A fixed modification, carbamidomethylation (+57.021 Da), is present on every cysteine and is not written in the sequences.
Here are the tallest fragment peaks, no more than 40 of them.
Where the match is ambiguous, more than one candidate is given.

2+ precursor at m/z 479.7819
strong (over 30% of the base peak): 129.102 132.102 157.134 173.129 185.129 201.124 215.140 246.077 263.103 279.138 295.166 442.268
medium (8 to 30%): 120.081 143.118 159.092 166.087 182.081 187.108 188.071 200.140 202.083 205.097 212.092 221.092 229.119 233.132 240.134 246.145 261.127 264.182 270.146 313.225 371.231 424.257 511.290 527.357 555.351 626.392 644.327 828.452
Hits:
- ALKEIASNL (99%)
Modified residues: none
Chemical formula: C42H75N11O14
Monoisotopic mass: 957.5495 Da
Precursor mass error: -0.3 ppm
Backbone bonds with an ion: 7 of 8
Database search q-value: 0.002
From protein: Fructose-bisphosphate aldolase 1 (aldo-1, P54216)
Order not shown by the fragments: A1-L2
Fragment matches: 132.102 y1 | 246.145 y2 | 185.129 b2 | 313.225 b3 | 442.268 b4 | 555.351 b5 | 626.392 b6 | 229.119 y2-NH3 | 424.257 b4-H2O | 157.134 a2 | 527.357 a5 | 371.231 internal LKE

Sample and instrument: The sample was obtained from Caenorhabditis elegans. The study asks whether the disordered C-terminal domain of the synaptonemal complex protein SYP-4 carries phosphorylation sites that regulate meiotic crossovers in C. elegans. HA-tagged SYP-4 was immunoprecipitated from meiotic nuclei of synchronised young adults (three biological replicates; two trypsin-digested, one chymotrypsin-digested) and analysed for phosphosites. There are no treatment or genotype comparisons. Meiotic nuclei isolated from young adults; anti-HA immunoprecipitation of SYP-4::HA, SDS-PAGE, in-gel trypsin or chymotrypsin digestion; nanoLC C18 (HSS T3) coupled to Orbitrap Fusion Lumos, positive mode, data-dependent MS/MS; Mascot search with phospho (STY). Peptides were produced with chymotrypsin as the protease.